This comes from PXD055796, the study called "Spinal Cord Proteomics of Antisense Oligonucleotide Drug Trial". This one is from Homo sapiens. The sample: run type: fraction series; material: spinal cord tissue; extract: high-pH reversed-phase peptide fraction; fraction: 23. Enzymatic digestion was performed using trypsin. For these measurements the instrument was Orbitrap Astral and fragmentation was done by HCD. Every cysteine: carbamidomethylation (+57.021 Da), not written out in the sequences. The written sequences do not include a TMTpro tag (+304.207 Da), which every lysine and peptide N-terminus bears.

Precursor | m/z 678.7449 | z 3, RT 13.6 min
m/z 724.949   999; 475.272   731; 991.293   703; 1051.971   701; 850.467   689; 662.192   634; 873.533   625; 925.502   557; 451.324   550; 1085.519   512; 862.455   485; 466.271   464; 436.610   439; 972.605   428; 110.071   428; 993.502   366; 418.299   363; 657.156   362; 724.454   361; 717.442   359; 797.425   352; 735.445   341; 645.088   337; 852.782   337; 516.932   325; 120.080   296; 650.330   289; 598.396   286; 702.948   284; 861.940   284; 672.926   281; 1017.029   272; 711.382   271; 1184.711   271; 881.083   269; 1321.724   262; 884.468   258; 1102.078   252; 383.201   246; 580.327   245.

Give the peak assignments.
451.324 -> y1 +K; 598.396 -> y2 +F; 735.445 -> y3 +H; 850.467 -> y4 +N(deam); 475.272 -> y5++ +V; 418.299 -> b1 +I; 717.442 -> b4 +GEL; 873.533 -> b6 +VG; 972.605 -> b7 +V; 110.071 -> immonium H; 120.080 -> immonium F

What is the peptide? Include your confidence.
#1 IGELVGVLVN(deam)HFK, very strong, 99%

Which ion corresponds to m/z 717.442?
You are looking at b4 at m/z 717.442, which corresponds to the first 4 residues (IGEL), charge 1+.

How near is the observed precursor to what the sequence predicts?
The calculated m/z is 678.7463, so the error is -2.0 ppm.

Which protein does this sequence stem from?
Unconventional myosin-Id (MYO1D, O94832), residues 942 to 954.

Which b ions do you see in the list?
b1, b4, b6 and b7.